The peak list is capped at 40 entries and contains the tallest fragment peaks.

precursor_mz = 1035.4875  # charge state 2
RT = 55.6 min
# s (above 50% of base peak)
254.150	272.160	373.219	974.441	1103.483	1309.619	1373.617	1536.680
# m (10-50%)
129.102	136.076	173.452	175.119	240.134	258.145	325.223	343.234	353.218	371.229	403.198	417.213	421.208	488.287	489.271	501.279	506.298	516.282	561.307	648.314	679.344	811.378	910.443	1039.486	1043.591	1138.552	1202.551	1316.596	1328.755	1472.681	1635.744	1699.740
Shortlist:
1. IGTVYYGNVEYYM[+15.9949]QPTR	confident, 99%
Chemical formula: C94H136N22O29S
Matched intensity: 81%
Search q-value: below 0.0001
Observed mass: 2068.960 Da
Order not shown by the fragments: I1-T3, P15-T16
Fragment annotation: 136.076 is imm(Y); 175.119 is y1; 240.134 is internal GTV-H2O; 254.150 is b3-H2O; 258.145 is internal GTV; 272.160 is b3; 343.234 is a4; 353.218 is b4-H2O; 371.229 is b4; 373.219 is y3; 421.208 is internal GTVY; 501.279 is y4; 516.282 is b5-H2O; 648.314 is y5; 679.344 is b6-H2O; 811.378 is y6; 910.443 is y7-CH4SO; 974.441 is y7; 1039.486 is y8-CH4SO; 1103.483 is y8; 1138.552 is y9-CH4SO; 1202.551 is y9; 1309.619 is y11-CH4SO; 1316.596 is y10; 1373.617 is y11; 1472.681 is y12-CH4SO; 1536.680 is y12; 1635.744 is y13-CH4SO; 1699.740 is y13

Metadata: Organisms in this study: Sulfurospirillum multivorans and Sulfurospirillum cavolei NBRC 109482. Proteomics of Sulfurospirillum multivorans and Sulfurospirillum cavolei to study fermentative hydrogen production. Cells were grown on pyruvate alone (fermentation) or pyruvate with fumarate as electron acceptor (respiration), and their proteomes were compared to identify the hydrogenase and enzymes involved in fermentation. The sample: material: cells; extract: crude extract, short SDS gel cleanup. Proteins were cut into peptides with trypsin. Instrument: Orbitrap Fusion (fragmentation by HCD).